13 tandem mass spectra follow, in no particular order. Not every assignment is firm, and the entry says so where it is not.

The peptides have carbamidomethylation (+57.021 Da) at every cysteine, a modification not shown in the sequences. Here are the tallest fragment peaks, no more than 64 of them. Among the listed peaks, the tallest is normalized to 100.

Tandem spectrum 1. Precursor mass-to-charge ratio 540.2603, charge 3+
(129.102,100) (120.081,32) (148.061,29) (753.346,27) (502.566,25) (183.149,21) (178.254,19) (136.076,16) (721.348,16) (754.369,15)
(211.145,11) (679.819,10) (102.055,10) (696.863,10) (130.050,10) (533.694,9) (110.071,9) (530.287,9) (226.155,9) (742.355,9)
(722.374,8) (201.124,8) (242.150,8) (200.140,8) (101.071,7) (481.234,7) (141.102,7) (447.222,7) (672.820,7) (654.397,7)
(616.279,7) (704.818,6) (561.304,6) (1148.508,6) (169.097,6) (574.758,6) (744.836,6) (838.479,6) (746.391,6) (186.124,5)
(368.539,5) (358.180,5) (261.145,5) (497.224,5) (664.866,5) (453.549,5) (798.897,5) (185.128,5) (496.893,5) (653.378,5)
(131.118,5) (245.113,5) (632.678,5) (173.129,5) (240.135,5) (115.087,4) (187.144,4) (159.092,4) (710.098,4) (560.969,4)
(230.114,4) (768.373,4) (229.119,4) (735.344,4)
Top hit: LPIM[Oxidation]HQDWLNGKE plus a sodium ion in place of a proton (+21.982 Da), site not determined
Match probability: 90%
Neutral mass: 1617.759 Da
Fragment assignments:
148.06  y1
753.35  y12(2+)
502.57  y12(3+)
183.15  a2
721.35  y12-CH4SO(2+)
211.15  b2
102.06  E immonium
130.05  y1-H2O
110.07  H immonium
101.07  Q immonium
447.22  y4
672.82  y11-CH4SO(2+)
704.82  y11(2+)
1148.51  y9
574.76  y9(2+)
744.84  y12-NH3(2+)
746.39  y6
358.18  int. PIM[Oxidation]
497.22  y8-H2O(2+)
159.09  W immonium

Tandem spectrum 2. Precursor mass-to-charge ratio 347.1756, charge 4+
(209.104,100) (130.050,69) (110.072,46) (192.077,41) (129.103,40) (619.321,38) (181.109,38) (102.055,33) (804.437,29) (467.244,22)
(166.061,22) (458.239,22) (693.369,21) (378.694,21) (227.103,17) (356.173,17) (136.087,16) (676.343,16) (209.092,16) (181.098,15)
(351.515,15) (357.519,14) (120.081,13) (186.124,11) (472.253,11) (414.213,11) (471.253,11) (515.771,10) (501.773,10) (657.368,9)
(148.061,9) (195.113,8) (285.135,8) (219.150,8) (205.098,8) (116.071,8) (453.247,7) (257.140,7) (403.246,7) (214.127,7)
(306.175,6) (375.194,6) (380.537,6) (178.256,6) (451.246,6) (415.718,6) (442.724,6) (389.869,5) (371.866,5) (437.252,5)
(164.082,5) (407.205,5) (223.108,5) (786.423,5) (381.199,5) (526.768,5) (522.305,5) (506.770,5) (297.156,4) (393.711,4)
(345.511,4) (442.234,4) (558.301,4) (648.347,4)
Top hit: AHFVRTN[Deamidated]GKEPE
Match probability: 95%
Molecular formula: C60H92N18O20
Monoisotopic mass: 1384.6735 Da
Share of listed intensity explained: 41%
Protein match: Large ribosomal subunit protein eL21 (RPL21, P46778)
Neutral mass: 1384.673 Da
Fragment assignments:
209.10  b2
130.05  y1-H2O
110.07  H immonium
181.11  a2
102.06  E immonium
227.10  y2-H2O
356.17  b3
120.08  F immonium
472.25  int. VRTN[Deamidated]
414.21  b7(2+)
148.06  y1
403.25  int. FVR
306.18  b5(2+)
442.72  b8(2+)
381.20  b10(3+)
506.77  b9(2+)

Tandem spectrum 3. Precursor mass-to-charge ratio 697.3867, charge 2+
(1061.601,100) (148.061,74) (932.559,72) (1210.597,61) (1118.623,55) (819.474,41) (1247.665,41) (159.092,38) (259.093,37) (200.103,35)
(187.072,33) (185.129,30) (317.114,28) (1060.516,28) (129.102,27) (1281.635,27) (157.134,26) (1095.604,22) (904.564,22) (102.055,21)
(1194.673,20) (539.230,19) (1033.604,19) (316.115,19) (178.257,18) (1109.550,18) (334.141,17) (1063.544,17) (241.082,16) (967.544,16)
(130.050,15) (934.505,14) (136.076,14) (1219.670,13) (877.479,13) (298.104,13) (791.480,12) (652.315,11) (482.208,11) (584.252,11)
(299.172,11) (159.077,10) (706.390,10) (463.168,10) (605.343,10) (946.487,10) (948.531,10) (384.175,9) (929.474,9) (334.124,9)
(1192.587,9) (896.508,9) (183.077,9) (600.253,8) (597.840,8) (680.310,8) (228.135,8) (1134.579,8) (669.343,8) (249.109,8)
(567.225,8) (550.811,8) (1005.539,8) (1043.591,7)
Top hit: no confident match
Neutral mass: 1392.759 Da

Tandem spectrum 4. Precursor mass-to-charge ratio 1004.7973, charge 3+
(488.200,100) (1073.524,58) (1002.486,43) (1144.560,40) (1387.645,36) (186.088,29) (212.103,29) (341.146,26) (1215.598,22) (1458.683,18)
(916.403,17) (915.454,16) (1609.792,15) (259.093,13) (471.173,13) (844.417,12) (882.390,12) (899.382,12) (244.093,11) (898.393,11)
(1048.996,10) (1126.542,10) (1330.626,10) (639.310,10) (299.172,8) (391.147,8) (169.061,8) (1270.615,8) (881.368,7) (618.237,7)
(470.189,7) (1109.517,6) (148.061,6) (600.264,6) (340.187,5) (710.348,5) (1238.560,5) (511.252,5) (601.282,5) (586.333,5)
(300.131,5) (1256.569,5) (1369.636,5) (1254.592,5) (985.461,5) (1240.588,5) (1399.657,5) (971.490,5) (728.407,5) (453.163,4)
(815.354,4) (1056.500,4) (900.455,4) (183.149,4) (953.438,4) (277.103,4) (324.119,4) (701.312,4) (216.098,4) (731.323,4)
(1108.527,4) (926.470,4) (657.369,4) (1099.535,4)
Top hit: GQLN[Deamidated]GETNTPIEGNQAGDAAASARSLPNEE
Match probability: 95%
Molecular formula: C121H194N38O52
Monoisotopic mass: 3011.3704 Da
Share of listed intensity explained: 85%
Protein match: Protein SON (SON, P18583)
Neutral mass: 3011.370 Da
Fragment assignments:
488.20  y4
1073.52  y10
1002.49  y9
1144.56  y11
1387.65  y14
186.09  b2
212.10  int. PN
341.15  int. PNE
1215.60  y12
1458.68  y15
916.40  b9
915.45  y8
259.09  y2-H2O
471.17  y4-NH3
844.42  y7
899.38  b9-NH3
244.09  int. NE
898.39  b9-H2O
1049.00  y21(2+)
1126.54  b11
1330.63  y13
639.31  int. PIEGNQ
299.17  b3
391.15  y3
169.06  b2-NH3
470.19  y4-H2O
1109.52  b11-NH3
148.06  y1
600.26  b6
340.19  int. PIE
1238.56  b12-NH3
511.25  int. PIEGN
601.28  y5
300.13  int. GNQ
1369.64  y14-H2O
1254.59  b26-NH3(2+)
985.46  y9-NH3
815.35  b8
1056.50  y10-NH3
277.10  y2
701.31  b7
216.10  int. TN
1108.53  b11-H2O

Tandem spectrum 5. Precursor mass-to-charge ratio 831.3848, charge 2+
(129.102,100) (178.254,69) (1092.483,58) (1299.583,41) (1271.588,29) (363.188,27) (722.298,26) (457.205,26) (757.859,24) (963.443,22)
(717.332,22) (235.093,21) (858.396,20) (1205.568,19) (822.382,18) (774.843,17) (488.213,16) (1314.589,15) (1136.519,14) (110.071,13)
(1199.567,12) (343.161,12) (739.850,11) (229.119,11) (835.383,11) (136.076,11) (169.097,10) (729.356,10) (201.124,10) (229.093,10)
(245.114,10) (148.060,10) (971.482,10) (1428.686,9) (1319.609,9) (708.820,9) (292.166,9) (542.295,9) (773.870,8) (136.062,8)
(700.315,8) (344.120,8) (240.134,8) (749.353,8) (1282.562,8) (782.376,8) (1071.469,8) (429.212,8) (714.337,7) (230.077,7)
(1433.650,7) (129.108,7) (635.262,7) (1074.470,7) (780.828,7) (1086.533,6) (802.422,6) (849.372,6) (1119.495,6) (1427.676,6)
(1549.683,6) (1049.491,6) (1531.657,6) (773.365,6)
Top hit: IDNNIEQISSYKSE with a sodium ion in place of a proton (+21.982 Da) (unlocalised)
Match probability: 90%
Protein match: Keratin, type I cytoskeletal 10 (KRT10, P13645)
Neutral mass: 1660.755 Da
Fragment assignments:
1092.48  y9
1299.58  b11
1271.59  a11
363.19  y3
457.21  b4
757.86  b13(2+)
717.33  y12(2+)
235.09  y2
1205.57  y10
822.38  prec-H2O(2+)
774.84  y13(2+)
1136.52  b10
343.16  b3
229.12  b2
136.08  Y immonium
201.12  a2
229.09  int. NN
148.06  y1
1428.69  b12 M+1
1319.61  y11
708.82  y12-NH3(2+)
292.17  int. YK
700.32  y6
344.12  int. DNN
749.35  b13-NH3(2+)
1282.56  b11-NH3
429.21  a4
714.34  b12(2+)
230.08  int. DN
1433.65  y12
1074.47  y9-H2O
849.37  b7
1119.50  b10-NH3
1427.68  b12
1049.49  b9
1531.66  y13-NH3

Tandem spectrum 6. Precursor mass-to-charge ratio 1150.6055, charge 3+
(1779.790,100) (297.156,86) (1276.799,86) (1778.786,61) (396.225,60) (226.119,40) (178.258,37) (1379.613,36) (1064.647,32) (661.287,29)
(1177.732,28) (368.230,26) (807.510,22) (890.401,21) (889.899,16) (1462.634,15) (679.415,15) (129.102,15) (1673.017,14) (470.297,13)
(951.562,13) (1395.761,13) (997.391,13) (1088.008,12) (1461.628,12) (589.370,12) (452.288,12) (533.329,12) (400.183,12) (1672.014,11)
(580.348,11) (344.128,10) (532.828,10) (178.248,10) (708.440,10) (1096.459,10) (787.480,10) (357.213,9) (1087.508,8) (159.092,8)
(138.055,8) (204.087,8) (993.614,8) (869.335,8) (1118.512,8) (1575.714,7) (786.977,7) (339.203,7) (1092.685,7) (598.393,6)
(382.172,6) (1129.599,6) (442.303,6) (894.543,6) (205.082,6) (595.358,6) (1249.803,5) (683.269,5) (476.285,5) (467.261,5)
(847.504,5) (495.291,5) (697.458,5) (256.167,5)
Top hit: ALATLKPQAGLIVPQAVPSSQPSVVGAGEPMDLGE and a sodium ion in place of a proton (+21.982 Da), position not fixed by the fragments
Match probability: 90%
Protein match: Pre-mRNA-processing factor 19 (PRPF19, Q9UMS4)
Neutral mass: 3448.795 Da
Fragment assignments:
1779.79  y18 M+1
297.16  int. PQA
1276.80  b13
1778.79  y18
396.23  int. VPQA
1379.61  y14
1064.65  b11
661.29  y6
1177.73  b12
1673.02  b17 M+1
470.30  b5
951.56  b10
997.39  y10
589.37  b12(2+)
452.29  b5-H2O
533.33  b11(2+) M+1
400.18  int. PSSQ
1672.01  b17
580.35  int. PQAGLI
344.13  int. PMD
532.83  b11(2+)
1096.46  y11
787.48  b16(2+) M+1
357.21  b4
869.34  y8
786.98  b16(2+)
339.20  b4-H2O
598.39  b6
442.30  a5
894.54  b9
205.08  y2
476.29  b10(2+)
467.26  int. PQAGL
256.17  b3

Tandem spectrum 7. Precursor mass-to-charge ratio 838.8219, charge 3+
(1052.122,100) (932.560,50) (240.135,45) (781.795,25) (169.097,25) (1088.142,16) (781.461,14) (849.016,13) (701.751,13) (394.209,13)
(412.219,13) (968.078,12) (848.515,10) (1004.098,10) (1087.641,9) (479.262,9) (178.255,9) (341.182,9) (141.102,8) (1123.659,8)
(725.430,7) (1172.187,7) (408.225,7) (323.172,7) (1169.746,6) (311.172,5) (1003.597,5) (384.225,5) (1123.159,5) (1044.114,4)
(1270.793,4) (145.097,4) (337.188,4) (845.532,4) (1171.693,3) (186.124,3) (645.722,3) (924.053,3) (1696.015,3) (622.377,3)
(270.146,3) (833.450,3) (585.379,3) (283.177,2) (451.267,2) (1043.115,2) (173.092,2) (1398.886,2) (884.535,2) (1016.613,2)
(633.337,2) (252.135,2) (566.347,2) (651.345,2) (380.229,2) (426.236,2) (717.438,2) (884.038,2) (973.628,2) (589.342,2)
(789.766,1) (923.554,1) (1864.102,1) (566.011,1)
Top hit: TAPAAPAAPAPAEKTPVKKKARKSAG
Match probability: 99%
Molecular formula: C111H192N34O32
Monoisotopic mass: 2513.4442 Da
Share of listed intensity explained: 89%
Protein match: Histone H1.4 (H1-4, P10412)
Neutral mass: 2513.444 Da
Specificity: one end was not made by the enzyme
Fragment assignments:
1052.12  y21(2+)
932.56  y18(2+)
240.14  int. APA
781.80  y24(3+) M+1
169.10  int. AP
1088.14  y22(2+) M+1
781.46  y24(3+)
849.02  y16(2+) M+1
394.21  b5-H2O
412.22  b5
968.08  y19(2+)
848.52  y16(2+)
1004.10  y20(2+) M+1
1087.64  y22(2+)
479.26  int. PAAPAA
341.18  b4
141.10  int. AP-CO
1123.66  y23(2+) M+1
1172.19  y24(2+) M+1
408.23  int. PAAPA
323.17  b4-H2O
1169.75  y11
311.17  int. APAA
1003.60  y20(2+)
384.23  a5
1123.16  y23(2+)
1270.79  y12
145.10  a2
337.19  int. PAAP
845.53  y8
1171.69  y24(2+)
924.05  y18-NH3(2+)
1696.02  y16
270.15  b3
585.38  y11(2+)
1043.12  y21-H2O(2+)
173.09  b2
1398.89  y13
884.54  y17(2+) M+1
633.34  b8-H2O
252.14  b3-H2O
651.35  b8
426.24  int. PAEK
717.44  y7
884.04  y17(2+)
973.63  y9
589.34  y6
923.55  y18-H2O(2+)
1864.10  y18

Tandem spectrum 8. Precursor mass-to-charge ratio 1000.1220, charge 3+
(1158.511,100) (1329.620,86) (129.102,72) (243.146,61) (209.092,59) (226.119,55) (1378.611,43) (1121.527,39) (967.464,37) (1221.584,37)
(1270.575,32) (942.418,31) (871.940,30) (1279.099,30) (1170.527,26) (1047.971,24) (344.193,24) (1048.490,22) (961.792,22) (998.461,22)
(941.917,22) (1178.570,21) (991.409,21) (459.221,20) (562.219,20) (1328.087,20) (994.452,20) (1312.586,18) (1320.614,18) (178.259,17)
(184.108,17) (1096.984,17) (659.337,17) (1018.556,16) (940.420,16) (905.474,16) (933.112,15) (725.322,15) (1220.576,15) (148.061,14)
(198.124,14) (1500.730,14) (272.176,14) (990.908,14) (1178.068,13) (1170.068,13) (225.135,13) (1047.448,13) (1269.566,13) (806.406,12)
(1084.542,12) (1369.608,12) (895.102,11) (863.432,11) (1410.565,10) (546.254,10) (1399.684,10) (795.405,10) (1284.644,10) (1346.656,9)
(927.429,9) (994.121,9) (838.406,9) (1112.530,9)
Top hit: NKTDSLFVLPSRDDAT[Phospho]PVRDEPMDAE
Match probability: 85%
Molecular formula: C123H197N34O49PS
Monoisotopic mass: 2997.3427 Da
Share of listed intensity explained: 68%
Protein match: E3 ubiquitin-protein ligase RBBP6 (RBBP6, Q7Z6E9)
Neutral mass: 2997.344 Da
Fragment assignments:
1158.51  y10
1329.62  y24-H3PO4(2+)
243.15  b2
226.12  b2-NH3
1378.61  y24(2+)
1121.53  y20-H3PO4(2+)
967.46  prec-H3PO4(3+)
1221.58  y22-H3PO4(2+)
1270.58  y22(2+)
942.42  y17-H3PO4(2+) M+1
871.94  b16-H3PO4(2+)
1279.10  y23-H3PO4(2+)
1170.53  y20(2+)
344.19  b3
998.46  y18-H3PO4(2+)
941.92  y17-H3PO4(2+)
1178.57  y21-H3PO4(2+) M+1
991.41  y17(2+) M+1
459.22  b4
562.22  y5
1328.09  y23(2+)
994.45  prec-NH3(3+)
1312.59  y12-H3PO4
1096.98  y19(2+)
659.34  b6
1018.56  b9
905.47  b8
148.06  y1
990.91  y17(2+)
1178.07  y21-H3PO4(2+)
225.14  b2-H2O
1047.45  y18(2+)
806.41  b7
1369.61  y24-H2O(2+)
1410.57  y12
546.25  b5
994.12  prec-H2O(3+)

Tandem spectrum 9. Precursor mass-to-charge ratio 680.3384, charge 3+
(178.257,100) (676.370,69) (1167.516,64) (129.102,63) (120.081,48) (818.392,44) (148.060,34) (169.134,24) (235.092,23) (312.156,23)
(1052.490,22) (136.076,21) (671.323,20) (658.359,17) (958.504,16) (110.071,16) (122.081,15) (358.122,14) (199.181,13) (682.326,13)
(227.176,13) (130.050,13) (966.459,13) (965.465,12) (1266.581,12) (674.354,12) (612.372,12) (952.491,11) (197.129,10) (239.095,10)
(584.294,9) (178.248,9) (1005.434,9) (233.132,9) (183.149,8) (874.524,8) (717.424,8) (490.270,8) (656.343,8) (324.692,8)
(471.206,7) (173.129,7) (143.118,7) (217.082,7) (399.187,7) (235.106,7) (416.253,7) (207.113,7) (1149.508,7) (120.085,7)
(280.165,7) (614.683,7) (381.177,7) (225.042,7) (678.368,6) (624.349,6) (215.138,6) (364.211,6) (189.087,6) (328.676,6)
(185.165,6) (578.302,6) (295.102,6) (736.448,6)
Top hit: unidentified
Neutral mass: 2037.993 Da

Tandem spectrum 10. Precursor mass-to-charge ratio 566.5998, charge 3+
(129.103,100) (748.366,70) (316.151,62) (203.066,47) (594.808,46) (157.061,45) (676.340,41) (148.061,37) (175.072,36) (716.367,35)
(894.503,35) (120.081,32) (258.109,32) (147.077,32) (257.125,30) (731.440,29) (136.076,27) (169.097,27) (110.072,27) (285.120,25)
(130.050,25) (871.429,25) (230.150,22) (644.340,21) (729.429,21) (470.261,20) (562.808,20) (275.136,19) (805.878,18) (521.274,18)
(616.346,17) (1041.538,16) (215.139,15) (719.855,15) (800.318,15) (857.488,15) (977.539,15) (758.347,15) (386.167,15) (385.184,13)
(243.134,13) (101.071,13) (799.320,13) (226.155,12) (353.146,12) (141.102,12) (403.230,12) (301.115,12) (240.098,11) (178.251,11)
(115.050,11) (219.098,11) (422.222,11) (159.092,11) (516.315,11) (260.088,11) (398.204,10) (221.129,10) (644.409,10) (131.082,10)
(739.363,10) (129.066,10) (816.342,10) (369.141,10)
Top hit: SDGSYFM[Oxidation]YSKLRVE
Match probability: 99%
Molecular formula: C75H112N18O25S
Monoisotopic mass: 1696.7767 Da
Share of listed intensity explained: 44%
Neutral mass: 1696.778 Da
Specificity: one end was not made by the enzyme
Fragment assignments:
748.37  y12(2+)
203.07  b2
594.81  y9(2+)
676.34  y10(2+)
148.06  y1
175.07  a2
716.37  y12-CH4SO(2+)
894.50  y7
120.08  F immonium
731.44  y6
136.08  Y immonium
130.05  y1-H2O
644.34  y10-CH4SO(2+)
562.81  y9-CH4SO(2+)
805.88  y13(2+)
521.27  y8(2+)
1041.54  y8
719.86  y11(2+)
977.54  y8-CH4SO
403.23  y3
516.32  y4
260.09  b3
644.41  y5
739.36  y12-H2O(2+)

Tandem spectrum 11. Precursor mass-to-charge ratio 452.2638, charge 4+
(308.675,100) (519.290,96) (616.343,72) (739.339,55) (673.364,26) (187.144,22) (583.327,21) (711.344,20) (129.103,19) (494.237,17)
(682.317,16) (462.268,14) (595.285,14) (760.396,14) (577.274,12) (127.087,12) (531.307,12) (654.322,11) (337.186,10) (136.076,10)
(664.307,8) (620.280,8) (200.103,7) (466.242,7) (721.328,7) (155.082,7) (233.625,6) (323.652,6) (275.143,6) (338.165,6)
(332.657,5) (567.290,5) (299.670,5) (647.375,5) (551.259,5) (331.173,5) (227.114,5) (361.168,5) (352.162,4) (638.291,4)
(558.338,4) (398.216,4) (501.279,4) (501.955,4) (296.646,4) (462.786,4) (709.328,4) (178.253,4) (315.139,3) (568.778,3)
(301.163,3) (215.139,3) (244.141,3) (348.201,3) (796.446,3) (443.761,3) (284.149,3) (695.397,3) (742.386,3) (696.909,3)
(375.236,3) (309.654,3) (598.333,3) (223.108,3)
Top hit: TLAQVKPSGKTHQIRAA
Match probability: 90%
Molecular formula: C78H136N26O23
Monoisotopic mass: 1805.0272 Da
Share of listed intensity explained: 20%
Protein match: Treacle protein (TCOF1, Q13428)
Neutral mass: 1805.026 Da
Specificity: one end was not made by the enzyme
Fragment assignments:
616.34  b12-NH3(2+)
187.14  a2
583.33  y11(2+)
531.31  y15(3+)
647.38  y12(2+)
558.34  y5
215.14  b2
348.20  y6(2+)
796.45  y7
695.40  y6
696.91  y13(2+)

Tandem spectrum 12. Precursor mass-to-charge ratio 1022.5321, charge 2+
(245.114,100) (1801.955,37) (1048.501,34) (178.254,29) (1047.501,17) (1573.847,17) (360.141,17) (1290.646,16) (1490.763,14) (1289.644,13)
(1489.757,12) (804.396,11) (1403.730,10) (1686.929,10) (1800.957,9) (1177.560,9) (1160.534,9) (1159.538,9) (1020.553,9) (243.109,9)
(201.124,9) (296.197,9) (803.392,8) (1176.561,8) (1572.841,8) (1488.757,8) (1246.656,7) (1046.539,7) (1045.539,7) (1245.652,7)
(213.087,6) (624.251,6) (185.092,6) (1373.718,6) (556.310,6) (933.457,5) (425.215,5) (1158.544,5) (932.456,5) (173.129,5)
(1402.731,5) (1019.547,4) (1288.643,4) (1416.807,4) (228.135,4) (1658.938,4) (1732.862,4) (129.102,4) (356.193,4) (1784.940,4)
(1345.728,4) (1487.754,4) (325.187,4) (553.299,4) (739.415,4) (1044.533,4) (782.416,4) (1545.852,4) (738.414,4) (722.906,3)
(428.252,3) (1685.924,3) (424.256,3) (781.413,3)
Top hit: VTINQSLLQPLNVEIDPE with a sodium ion in place of a proton (+21.982 Da) (unlocalised)
Match probability: 40%
Neutral mass: 2043.050 Da
Fragment assignments:
245.11  y2
1047.50  y9
1490.76  y13 M+2
1489.76  y13 M+1
201.12  b2
296.20  b3-H2O
1488.76  y13
624.25  y5
556.31  b5
173.13  a2
1288.64  y11
356.19  int. INQ
325.19  int. PLN
553.30  int. PLNVE
738.41  b7-H2O
428.25  b4
424.26  int. PLNV

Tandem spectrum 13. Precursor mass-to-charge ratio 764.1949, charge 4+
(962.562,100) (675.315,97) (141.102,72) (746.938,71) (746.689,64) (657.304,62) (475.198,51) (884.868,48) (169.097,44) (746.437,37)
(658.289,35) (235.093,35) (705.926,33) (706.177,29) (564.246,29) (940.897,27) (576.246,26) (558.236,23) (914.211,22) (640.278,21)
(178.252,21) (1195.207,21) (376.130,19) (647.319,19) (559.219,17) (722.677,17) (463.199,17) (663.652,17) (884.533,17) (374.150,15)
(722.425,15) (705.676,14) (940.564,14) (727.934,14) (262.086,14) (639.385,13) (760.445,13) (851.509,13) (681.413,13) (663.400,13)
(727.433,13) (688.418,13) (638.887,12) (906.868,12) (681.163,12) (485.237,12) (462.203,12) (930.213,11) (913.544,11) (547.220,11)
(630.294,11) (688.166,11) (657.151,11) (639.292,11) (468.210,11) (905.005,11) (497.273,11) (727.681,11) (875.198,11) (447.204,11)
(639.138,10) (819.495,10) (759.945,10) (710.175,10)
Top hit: APPAEKAPVKKKAAKKAGGTPRKASGPPVSE
Match probability: 60%
Neutral mass: 3052.750 Da
Fragment assignments:
962.56  y29(3+)
141.10  a2
746.94  y30(4+) M+2
746.69  y30(4+) M+1
169.10  b2
746.44  y30(4+)
235.09  y2
940.90  b29(3+) M+1
1195.21  y24(2+)
940.56  b29(3+)
930.21  y28(3+)
905.01  y19(2+)
497.27  int. PAEKA
875.20  b27(3+)
759.95  prec-NH3(4+)

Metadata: The sample material stems from Homo sapiens. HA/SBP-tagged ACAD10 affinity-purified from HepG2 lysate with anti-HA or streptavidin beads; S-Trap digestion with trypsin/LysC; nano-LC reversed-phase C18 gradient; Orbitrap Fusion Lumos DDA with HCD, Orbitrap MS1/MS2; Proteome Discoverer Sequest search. Conditions of this sample: material: cell lysate affinity pull-down; extract: anti-HA pull-down. Fragment spectra were generated by HCD and measured on Orbitrap Fusion Lumos.